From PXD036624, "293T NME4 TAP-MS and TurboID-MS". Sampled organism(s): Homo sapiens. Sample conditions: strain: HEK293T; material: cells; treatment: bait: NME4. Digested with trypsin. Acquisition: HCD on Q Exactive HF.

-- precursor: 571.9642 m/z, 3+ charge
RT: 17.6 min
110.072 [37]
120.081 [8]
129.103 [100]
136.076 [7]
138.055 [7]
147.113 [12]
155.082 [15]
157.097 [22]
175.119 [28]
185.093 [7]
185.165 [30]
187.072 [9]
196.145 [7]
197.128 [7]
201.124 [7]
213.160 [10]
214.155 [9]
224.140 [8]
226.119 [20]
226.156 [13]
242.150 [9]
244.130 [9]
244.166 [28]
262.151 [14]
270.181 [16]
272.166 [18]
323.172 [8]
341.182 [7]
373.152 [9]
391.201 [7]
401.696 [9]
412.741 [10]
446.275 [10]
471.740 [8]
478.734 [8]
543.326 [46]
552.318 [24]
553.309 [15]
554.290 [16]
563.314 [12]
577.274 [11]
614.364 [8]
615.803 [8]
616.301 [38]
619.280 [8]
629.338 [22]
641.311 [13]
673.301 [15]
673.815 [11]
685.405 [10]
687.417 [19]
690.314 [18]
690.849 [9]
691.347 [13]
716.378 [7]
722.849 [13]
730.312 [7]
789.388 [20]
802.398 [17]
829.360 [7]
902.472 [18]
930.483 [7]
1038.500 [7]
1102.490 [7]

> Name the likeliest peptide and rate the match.
GVIVDKDFSHPQM(+15.99)PK [90%]

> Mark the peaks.
129.103 = a2 | 110.072 = imm H | 244.166 = y2 | 552.318 = y5-CH4SO | 157.097 = b2 | 270.181 = b3 | 226.156 = y2-H2O | 691.347 = y12-CH4SO 2+ isotope | 722.849 = y12 2+ | 147.113 = y1 | 373.152 = internal PQM(+15.99) | 690.849 = y12-CH4SO 2+ | 615.803 = y10 2+ | 120.081 = imm F | 391.201 = y3 | 1038.500 = y9-CH4SO | 1102.490 = y9

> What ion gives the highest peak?
m/z 129.103 corresponds to a2, i.e. the first 2 residues (GV), charge 1+, minus CO.

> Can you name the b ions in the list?
b2 and b3.

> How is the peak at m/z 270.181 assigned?
The peak at m/z 270.181 is assigned to b3, which represents the first 3 residues (GVI), charge 1+.